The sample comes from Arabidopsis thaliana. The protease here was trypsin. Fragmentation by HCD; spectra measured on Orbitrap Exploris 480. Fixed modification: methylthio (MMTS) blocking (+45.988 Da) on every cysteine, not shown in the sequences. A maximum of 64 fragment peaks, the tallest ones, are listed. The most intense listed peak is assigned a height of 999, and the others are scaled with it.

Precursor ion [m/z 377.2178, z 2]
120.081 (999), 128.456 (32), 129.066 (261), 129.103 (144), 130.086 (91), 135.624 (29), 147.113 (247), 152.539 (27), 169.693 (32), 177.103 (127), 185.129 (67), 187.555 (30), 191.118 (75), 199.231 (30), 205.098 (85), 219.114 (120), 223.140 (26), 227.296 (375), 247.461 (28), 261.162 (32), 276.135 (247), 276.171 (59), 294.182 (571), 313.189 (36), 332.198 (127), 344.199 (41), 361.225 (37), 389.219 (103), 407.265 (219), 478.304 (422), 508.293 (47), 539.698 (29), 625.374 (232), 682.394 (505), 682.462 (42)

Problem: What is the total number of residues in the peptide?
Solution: Residue count: 7.

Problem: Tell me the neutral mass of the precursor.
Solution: Evaluating 2 × (m/z − 1.00728) gives 752.421 Da.

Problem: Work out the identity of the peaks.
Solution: 120.081 is Imm-F; 294.182 is y2; 682.394 is y6; 478.304 is y4; 129.066 is b2; 276.135 is b3; 147.113 is y1; 625.374 is y5; 407.265 is y3; 129.103 is y1-H2O; 332.198 is int FAL; 177.103 is int GF-CO; 219.114 is int FA; 389.219 is int GFAL; 130.086 is y1-NH3; 205.098 is int GF; 191.118 is int FA-CO; 185.129 is int AL; 276.171 is y2-H2O; 313.189 is y5++; 261.162 is int LF

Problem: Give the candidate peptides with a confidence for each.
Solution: AGFALFK - 99%

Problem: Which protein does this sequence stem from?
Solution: Probable nucleolar protein 5-2 (NOP5-2, Q9MAB3), residues 10 to 16.

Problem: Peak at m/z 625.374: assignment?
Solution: At m/z 625.374 the ion is y5, which denotes the last 5 residues (FALFK), charge 1+.

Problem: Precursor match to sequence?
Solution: Calculated m/z 377.2183 implies an error of -1.4 ppm.